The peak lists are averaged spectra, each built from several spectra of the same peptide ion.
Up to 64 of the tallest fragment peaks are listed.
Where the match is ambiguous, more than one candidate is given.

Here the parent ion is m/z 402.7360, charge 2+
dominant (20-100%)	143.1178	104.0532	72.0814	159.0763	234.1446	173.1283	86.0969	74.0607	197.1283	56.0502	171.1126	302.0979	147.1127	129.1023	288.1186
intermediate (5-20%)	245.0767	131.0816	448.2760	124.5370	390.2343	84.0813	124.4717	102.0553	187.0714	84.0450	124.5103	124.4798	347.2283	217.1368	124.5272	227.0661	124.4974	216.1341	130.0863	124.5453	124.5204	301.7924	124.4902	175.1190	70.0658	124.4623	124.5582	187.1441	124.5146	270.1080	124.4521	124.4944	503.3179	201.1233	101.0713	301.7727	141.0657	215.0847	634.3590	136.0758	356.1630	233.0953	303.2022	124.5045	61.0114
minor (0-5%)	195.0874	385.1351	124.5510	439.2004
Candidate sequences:
  AVMLSGVK	firm
Molecular formula: C35H65N9O10S
Intensity explained: 37%
Bonds covered: 5 of 7
Protein match: Uncharacterized protein YahF (yahF, P77187)
Position in protein: 308-315
Species: Escherichia coli
Order not shown by the fragments: A1-V2, G6-V7
Fragment assignments: 72.0814 [imm. V]; 84.0813 [imm. K-NH3]; 86.0969 [imm. L/I]; 104.0532 [imm. M]; 129.1023 [y1-H2O]; 130.0863 [y1-NH3]; 143.1178 [a2]; 147.1127 [y1]; 171.1126 [b2]; 303.2022 [y3]; 390.2343 [y4]; 503.3179 [y5]; 634.3590 [y6]

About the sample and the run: Derived from Escherichia coli. The experiment used HCD for fragmentation.